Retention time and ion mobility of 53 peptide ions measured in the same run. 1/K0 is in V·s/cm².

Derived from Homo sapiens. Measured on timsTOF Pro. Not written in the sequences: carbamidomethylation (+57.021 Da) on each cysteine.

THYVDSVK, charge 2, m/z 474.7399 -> 1/K0 0.845, RT 14.3 min
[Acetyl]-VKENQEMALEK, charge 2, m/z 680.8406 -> 1/K0 1.003, RT 37.3 min
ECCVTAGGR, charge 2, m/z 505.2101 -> 1/K0 0.825, RT 13.3 min
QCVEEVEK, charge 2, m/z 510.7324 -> 1/K0 0.875, RT 18.0 min
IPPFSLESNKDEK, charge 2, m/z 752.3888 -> 1/K0 1.072, RT 42.9 min
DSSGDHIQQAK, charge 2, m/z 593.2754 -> 1/K0 0.891, RT 1.6 min
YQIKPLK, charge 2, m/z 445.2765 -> 1/K0 0.797, RT 24.8 min
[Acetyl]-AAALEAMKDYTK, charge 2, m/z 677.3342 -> 1/K0 0.962, RT 25.0 min
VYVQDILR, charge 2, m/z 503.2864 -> 1/K0 0.881, RT 51.0 min
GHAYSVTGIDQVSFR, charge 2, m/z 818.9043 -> 1/K0 1.072, RT 51.1 min
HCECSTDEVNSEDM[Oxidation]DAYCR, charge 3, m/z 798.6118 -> 1/K0 0.907, RT 28.1 min
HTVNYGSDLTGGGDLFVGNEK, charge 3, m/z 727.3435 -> 1/K0 0.992, RT 56.8 min
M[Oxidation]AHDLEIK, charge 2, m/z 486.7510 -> 1/K0 0.840, RT 25.6 min
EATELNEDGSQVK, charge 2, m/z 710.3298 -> 1/K0 0.982, RT 27.0 min
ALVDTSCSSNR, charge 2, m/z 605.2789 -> 1/K0 0.900, RT 23.5 min
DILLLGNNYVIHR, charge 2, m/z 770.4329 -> 1/K0 1.094, RT 70.3 min
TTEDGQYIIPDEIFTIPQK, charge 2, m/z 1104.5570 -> 1/K0 1.235, RT 87.8 min
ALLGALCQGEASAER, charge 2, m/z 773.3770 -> 1/K0 1.036, RT 52.2 min
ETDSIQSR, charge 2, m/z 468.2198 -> 1/K0 0.814, RT 7.6 min
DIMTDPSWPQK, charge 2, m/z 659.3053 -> 1/K0 0.935, RT 55.3 min
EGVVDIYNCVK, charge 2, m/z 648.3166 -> 1/K0 0.955, RT 55.1 min
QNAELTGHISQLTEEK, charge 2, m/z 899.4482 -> 1/K0 1.163, RT 42.9 min
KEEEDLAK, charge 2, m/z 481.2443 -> 1/K0 0.828, RT 0.3 min
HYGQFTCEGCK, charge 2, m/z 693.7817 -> 1/K0 0.958, RT 21.2 min
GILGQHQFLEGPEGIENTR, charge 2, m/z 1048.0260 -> 1/K0 1.179, RT 60.5 min
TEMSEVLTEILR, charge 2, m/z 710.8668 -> 1/K0 0.992, RT 90.8 min
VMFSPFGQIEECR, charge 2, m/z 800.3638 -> 1/K0 1.059, RT 71.5 min
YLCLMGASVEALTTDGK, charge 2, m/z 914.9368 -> 1/K0 1.136, RT 79.0 min
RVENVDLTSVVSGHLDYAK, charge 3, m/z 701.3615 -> 1/K0 1.010, RT 60.1 min
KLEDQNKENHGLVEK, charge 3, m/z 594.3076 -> 1/K0 0.849, RT 15.5 min
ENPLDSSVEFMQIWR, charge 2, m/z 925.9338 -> 1/K0 1.095, RT 96.8 min
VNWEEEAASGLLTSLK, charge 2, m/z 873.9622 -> 1/K0 1.104, RT 87.7 min
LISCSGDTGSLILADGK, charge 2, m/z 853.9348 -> 1/K0 1.112, RT 57.5 min
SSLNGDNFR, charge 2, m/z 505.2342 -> 1/K0 0.843, RT 26.1 min
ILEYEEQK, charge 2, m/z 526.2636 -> 1/K0 0.875, RT 29.5 min
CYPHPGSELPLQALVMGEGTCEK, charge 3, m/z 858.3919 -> 1/K0 0.975, RT 75.7 min
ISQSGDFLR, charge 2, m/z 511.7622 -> 1/K0 0.842, RT 37.3 min
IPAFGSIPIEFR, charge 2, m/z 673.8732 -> 1/K0 0.987, RT 83.5 min
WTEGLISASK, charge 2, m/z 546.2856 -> 1/K0 0.858, RT 44.7 min
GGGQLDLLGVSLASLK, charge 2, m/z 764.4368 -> 1/K0 1.039, RT 89.9 min
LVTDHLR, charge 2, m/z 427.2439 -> 1/K0 0.815, RT 23.5 min
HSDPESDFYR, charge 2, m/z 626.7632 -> 1/K0 0.923, RT 28.2 min
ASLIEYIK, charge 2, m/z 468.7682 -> 1/K0 0.835, RT 56.1 min
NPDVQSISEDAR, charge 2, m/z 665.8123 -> 1/K0 0.953, RT 35.1 min
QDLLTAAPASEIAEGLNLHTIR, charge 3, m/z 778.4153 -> 1/K0 1.020, RT 83.7 min
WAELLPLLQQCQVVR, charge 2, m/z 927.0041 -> 1/K0 1.113, RT 91.4 min
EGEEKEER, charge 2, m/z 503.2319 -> 1/K0 0.828, RT 5.9 min
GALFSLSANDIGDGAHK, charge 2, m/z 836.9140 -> 1/K0 1.090, RT 57.6 min
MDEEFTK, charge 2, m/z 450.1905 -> 1/K0 0.799, RT 26.1 min
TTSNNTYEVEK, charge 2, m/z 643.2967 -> 1/K0 0.925, RT 19.4 min
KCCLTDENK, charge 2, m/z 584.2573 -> 1/K0 0.875, RT 3.5 min
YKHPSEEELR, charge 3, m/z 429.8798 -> 1/K0 0.765, RT 17.7 min
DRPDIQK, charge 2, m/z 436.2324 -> 1/K0 0.798, RT 7.4 min